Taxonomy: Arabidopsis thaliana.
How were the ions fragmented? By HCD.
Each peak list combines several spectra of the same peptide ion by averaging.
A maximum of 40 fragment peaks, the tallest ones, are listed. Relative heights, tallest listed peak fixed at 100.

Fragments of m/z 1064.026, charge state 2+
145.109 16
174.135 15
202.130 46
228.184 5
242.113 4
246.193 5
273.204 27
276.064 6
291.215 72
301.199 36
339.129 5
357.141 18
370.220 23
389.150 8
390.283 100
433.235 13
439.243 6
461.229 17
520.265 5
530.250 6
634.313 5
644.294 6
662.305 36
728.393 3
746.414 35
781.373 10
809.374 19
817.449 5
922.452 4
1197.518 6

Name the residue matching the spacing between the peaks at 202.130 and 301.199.
The match is valine (V): gap 99.069, residue mass 99.068.

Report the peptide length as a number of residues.
The peptide is 17 residues long.

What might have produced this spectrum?
[iTRAQ4plex]-GVC[Carbamidomethyl]SNFLC[Carbamidomethyl]DLAPGSDVK[iTRAQ4plex] - 0.99

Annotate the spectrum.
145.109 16 cleaved tag
174.135 15 a1
202.130 46 b1
228.184 5 none
242.113 4 int PGS
246.193 5 none
273.204 27 a2
276.064 6 int C[Carbamidomethyl]D
291.215 72 y1
301.199 36 b2
339.129 5 none
357.141 18 int PGSD
370.220 23 none
389.150 8 int LC[Carbamidomethyl]D
390.283 100 y2
433.235 13 a3
439.243 6 none
461.229 17 b3
520.265 5 none
530.250 6 b4-H2O
634.313 5 a5
644.294 6 b5-H2O
662.305 36 b5
728.393 3 none
746.414 35 y6
781.373 10 a6
809.374 19 b6
817.449 5 y7
922.452 4 b7
1197.518 6 b9

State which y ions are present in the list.
y1, y2, y6 and y7.

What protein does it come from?
Ferredoxin--NADP reductase, leaf isozyme 2, chloroplastic (LFNR2, Q8W493), residues 185 to 201.

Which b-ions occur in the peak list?
b1, b2, b3, b5, b6, b7 and b9.

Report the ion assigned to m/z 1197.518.
Assignment for m/z 1197.518: b9, i.e. the first 9 residues (GVCSNFLCD), charge 1+.